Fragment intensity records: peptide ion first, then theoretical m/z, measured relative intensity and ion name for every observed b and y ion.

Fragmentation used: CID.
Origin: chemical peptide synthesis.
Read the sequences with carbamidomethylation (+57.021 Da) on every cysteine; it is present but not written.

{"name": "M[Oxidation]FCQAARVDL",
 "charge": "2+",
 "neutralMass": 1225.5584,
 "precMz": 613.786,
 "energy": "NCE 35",
 "peaks": [[247.129,7,"y2"],[287.171,1,"y5^2"],[295.111,5,"b2"],[346.197,5,"y3"],[386.719,1,"y7^2"],[441.191,30,"b7^2"],[455.142,10,"b3"],[466.735,3,"y8^2"],[490.726,22,"b8^2"],[502.298,24,"y4"],[540.269,2,"y9^2"],[548.239,100,"b9^2"],[573.336,20,"y5"],[583.200,7,"b4"],[644.373,12,"y6"],[654.237,9,"b5"],[725.275,12,"b6"],[772.431,12,"y7"],[881.376,15,"b7"],[932.462,14,"y8"],[980.444,14,"b8"],[1079.530,1,"y9"],[1095.471,2,"b9"]]}

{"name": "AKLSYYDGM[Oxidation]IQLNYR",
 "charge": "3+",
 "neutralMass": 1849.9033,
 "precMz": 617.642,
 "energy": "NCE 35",
 "peaks": [[175.119,2,"y1"],[200.139,3,"b2"],[282.163,1,"b5^2"],[283.158,2,"y4^2"],[313.223,3,"b3"],[338.182,21,"y2"],[347.188,6,"y5^2"],[400.255,5,"b4"],[403.730,20,"y6^2"],[421.208,1,"b7^2"],[452.225,40,"y3"],[477.247,11,"y7^2"],[505.758,14,"y8^2"],[523.237,15,"b9^2"],[563.271,23,"y9^2"],[563.319,23,"b5"],[565.309,100,"y4"],[579.779,15,"b10^2"],[643.808,26,"b11^2"],[644.803,13,"y10^2"],[693.368,74,"y5"],[700.350,21,"b12^2"],[726.335,23,"y11^2"],[726.382,23,"b6"],[757.371,9,"b13^2"],[769.851,7,"y12^2"],[806.452,34,"y6"],[826.393,14,"y13^2"],[838.903,4,"b14^2"],[841.409,10,"b7"],[890.440,1,"y14^2"],[898.430,4,"b8"],[953.487,1,"y7"],[1010.509,2,"y8"],[1045.466,20,"b9"],[1125.536,2,"y9"],[1158.550,8,"b10"],[1286.609,2,"b11"],[1288.599,1,"y10"]]}

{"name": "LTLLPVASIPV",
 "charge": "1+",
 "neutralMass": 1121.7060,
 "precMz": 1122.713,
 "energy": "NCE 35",
 "peaks": [[441.307,1,"b4"],[486.292,3,"y5"],[538.360,1,"b5"],[637.428,2,"b6"],[682.413,6,"y7"],[795.497,47,"y8"],[908.582,100,"y9"],[1005.634,47,"b10"],[1009.629,1,"y10"]]}